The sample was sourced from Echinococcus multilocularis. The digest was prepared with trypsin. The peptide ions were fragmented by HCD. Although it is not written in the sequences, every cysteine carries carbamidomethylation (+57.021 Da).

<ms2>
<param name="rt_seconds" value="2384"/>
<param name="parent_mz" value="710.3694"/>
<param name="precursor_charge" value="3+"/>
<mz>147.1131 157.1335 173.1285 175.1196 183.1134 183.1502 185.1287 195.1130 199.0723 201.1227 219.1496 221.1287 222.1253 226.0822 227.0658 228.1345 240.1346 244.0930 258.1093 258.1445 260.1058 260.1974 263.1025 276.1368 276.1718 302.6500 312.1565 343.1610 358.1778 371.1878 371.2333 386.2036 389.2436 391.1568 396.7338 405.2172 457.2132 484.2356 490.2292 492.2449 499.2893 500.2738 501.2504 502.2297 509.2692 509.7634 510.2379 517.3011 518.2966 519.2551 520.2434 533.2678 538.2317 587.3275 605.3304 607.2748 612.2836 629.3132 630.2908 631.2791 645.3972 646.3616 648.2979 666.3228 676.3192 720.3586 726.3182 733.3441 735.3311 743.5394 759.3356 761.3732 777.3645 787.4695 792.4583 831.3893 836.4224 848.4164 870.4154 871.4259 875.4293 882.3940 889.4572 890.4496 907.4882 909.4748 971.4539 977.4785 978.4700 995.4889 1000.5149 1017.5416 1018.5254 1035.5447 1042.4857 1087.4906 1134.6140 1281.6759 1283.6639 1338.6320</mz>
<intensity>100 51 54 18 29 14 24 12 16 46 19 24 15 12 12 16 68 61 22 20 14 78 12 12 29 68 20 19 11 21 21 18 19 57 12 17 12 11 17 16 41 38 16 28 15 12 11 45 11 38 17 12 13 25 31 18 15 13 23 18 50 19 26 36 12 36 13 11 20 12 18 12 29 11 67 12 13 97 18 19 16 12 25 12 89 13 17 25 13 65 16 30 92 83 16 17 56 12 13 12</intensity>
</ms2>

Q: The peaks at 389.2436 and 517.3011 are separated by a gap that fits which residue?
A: It works out to 128.0575, which fits glutamine (Q) (residue mass 128.0586).

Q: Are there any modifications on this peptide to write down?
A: Negative.

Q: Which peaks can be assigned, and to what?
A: 147.1131 y1; 260.1974 y2; 389.2436 y3; 517.3011 y4; 645.3972 y5; 792.4583 y6; 396.7338 y6(2+); 907.4882 y7; 1035.5447 y8; 1134.6140 y9; 1281.6759 y10; 836.4224 y13(2+); 201.1227 b2; 605.3304 b5; 720.3586 b6; 848.4164 b7; 995.4889 b8; 371.2333 y3-18; 499.2893 y4-18; 500.2738 y4-17; 890.4496 y7-17; 1017.5416 y8-18; 1018.5254 y8-17; 509.2692 y8-18(2+); 509.7634 y8-17(2+); 183.1134 b2-18; 312.1565 b3-18; 587.3275 b5-18; 831.3893 b7-17; 977.4785 b8-18; 978.4700 b8-17; 173.1285 a2; 228.1345 internal VQ; 240.1346 internal EK-18; 244.0930 internal DQ; 258.1093 internal QE; 258.1445 internal EK; 263.1025 internal FD; 276.1368 internal QF; 276.1718 internal KF; 343.1610 internal VQD; 386.2036 internal KQE; 405.2172 internal EKF; 490.2292 internal DQFV; 492.2449 internal SEKF; 519.2551 internal KFDQ; 520.2434 internal EKFD; 538.2317 internal FDQF

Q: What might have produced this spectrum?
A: LSEKFDQFVQDFKQELK 99%

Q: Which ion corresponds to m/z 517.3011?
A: The peak at m/z 517.3011 belongs to y4, i.e. the last 4 residues (QELK), charge 1+.

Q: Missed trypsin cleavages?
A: No cut occurred after K4 and K13, so the count is 2.

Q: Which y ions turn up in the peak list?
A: y1, y2, y3, y4, y5, y6, y7, y8, y9, y10 and y13.

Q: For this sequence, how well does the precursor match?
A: +1.1 ppm, based on a calculated m/z of 710.3686.